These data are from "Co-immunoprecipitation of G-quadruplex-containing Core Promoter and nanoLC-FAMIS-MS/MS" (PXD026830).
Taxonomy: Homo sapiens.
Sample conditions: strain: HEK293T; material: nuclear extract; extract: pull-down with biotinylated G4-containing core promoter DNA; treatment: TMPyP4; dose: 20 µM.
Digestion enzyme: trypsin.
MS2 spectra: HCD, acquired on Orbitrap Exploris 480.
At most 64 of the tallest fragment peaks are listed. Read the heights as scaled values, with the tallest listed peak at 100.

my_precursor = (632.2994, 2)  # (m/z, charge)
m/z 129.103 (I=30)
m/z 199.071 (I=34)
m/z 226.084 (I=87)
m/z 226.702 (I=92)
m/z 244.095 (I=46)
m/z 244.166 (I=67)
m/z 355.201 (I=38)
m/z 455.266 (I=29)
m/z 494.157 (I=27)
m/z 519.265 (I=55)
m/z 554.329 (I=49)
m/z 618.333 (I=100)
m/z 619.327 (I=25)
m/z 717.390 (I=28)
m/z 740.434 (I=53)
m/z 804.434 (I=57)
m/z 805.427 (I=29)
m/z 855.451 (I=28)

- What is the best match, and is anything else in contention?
  ENTDSVVM(+15.99)QPK [0.99]

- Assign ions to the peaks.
  129.103 y1-H2O; 226.084 b2-H2O; 244.095 b2; 244.166 y2; 355.201 y3-NH3; 455.266 y4-CH4SO; 519.265 y4; 618.333 y5; 740.434 y7-CH4SO; 804.434 y7

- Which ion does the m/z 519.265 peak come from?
  The ion y4 gives the peak at m/z 519.265; it corresponds to the last 4 residues (MQPK), charge 1+.